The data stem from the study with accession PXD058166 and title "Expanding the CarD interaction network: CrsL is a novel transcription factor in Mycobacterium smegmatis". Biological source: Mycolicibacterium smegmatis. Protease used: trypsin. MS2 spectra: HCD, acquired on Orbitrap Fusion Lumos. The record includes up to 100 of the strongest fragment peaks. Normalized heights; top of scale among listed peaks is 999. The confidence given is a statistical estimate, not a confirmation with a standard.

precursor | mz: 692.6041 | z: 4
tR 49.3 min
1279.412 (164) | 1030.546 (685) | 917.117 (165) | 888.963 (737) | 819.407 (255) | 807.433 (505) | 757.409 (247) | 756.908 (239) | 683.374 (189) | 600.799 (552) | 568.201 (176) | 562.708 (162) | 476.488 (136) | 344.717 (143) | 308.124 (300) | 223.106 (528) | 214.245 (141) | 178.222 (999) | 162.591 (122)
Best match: SYGLIEDNVYTFVVHPDSNKTQIK
Reliability: 90%
Modified residues: none; Formula: C125H191N31O40; Share of listed intensity explained: 53%; Bond coverage: 6 of 23; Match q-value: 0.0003; Protein: Large ribosomal subunit protein uL23 (rplW, A0QSD3); Protein positions: 20-43
What each peak is: [(1030.546, "y9"), (683.374, "y12²⁺"), (756.908, "y13²⁺"), (807.433, "y14²⁺"), (888.963, "y15²⁺"), (308.124, "b3"), (223.106, "a2"), (757.409, "y13²⁺ M+1")]